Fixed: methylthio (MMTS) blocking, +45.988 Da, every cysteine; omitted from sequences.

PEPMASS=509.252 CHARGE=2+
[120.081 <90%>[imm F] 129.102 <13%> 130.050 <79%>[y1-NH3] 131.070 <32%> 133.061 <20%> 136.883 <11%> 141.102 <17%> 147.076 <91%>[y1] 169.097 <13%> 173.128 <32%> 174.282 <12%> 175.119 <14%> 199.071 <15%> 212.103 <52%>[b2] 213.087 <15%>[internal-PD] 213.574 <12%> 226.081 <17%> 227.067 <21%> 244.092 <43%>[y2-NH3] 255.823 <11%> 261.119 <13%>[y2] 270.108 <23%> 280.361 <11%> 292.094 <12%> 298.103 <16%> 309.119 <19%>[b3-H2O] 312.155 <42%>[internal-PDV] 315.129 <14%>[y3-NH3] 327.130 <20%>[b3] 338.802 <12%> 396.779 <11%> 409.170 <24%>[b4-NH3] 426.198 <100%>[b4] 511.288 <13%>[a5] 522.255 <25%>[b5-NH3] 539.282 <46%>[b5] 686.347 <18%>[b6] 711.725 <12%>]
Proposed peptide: NPDVIFANQ
Est. probability: 0.99
Modified residues: none; Elemental formula: C45H68N12O15; Theoretical neutral mass: 1016.4927 Da; Explained intensity: 68%; Backbone bonds with an ion: 7 of 8; Taxon: Marchantia polymorpha; Observed mass: 1016.489 Da; Peptide ends: one end was not made by the enzyme; Residues whose order the peaks leave open: N1-P2

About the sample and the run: The sample derives from Marchantia polymorpha. Digest: trypsin. The peptide ions were fragmented by HCD; the mass spectrometer was Orbitrap Exploris 480.